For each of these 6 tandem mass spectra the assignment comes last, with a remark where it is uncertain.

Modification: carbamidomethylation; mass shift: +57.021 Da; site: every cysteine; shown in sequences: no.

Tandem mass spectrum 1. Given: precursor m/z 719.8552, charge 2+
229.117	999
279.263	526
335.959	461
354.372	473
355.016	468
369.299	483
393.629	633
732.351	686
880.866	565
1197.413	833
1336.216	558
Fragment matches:
229.12,b2
732.35,y7
Likeliest peptide: VEITYTPSDGTQK
Confidence: 0.50

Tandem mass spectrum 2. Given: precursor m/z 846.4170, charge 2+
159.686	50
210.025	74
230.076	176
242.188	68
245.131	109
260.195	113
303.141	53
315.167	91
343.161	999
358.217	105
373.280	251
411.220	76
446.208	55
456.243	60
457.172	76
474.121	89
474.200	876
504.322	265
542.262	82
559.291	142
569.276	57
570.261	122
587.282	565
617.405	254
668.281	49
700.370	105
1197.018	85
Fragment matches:
230.08,b2
245.13,int. IM
315.17,a3
343.16,b3
446.21,a4
457.17,b4-NH3
474.20,b4
617.41,y5
Likeliest peptide: NDIMEENTQNLK[Methyl]TK
Confidence: 0.45

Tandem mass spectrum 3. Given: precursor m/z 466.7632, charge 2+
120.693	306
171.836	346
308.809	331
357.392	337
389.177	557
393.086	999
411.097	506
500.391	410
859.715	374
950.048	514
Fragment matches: -
Likeliest peptide: no reliable match

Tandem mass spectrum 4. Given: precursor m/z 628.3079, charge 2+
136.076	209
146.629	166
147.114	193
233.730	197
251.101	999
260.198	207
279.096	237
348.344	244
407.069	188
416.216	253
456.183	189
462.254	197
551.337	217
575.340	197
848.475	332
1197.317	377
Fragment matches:
136.08,imm(Y)
147.11,y1
251.10,a2
260.20,y2
279.10,b2
462.25,y4
575.34,y5
848.48,y8
Likeliest peptide: DYETATLSDIK
Confidence: 0.95
Calculated mass: 1254.5980 Da; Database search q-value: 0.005; Order taken from the database: D1-Y2, T4-T6, S8-D9

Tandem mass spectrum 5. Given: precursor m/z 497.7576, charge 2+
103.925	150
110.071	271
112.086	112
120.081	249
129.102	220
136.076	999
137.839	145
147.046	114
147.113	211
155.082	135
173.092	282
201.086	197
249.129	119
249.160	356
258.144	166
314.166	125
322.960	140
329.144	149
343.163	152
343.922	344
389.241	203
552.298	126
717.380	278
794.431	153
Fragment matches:
129.10,y1-H2O
136.08,imm(Y)
147.11,y1
173.09,a2
201.09,b2
258.14,y2-H2O
314.17,b3
389.24,y3
552.30,y4
794.43,y6
Likeliest peptide: AEIEYLEK
Confidence: 0.85
Calculated mass: 993.5019 Da; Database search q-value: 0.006; Order taken from the database: A1-E2, L6-E7

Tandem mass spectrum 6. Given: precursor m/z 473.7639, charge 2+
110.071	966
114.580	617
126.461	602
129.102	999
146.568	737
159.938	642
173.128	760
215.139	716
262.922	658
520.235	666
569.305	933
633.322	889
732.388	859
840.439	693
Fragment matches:
215.14,b2
520.24,y4
633.32,y5
732.39,y6
Likeliest peptide: LTVLSEER
Confidence: 0.90
Calculated mass: 945.5131 Da; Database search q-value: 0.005; Order taken from the database: L1-T2, S5-R8

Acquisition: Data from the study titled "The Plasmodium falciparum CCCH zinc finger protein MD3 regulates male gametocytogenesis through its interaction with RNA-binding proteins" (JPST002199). The study asks how the CCCH zinc finger protein MD3 controls male gametocyte development in Plasmodium falciparum. Proximity labelling (BioID) of MD3 in gametocytes, followed by mass spectrometry of the biotinylated proteins, was used to map its interaction network. The proteins had been digested by trypsin. Peptide fragmentation: HCD.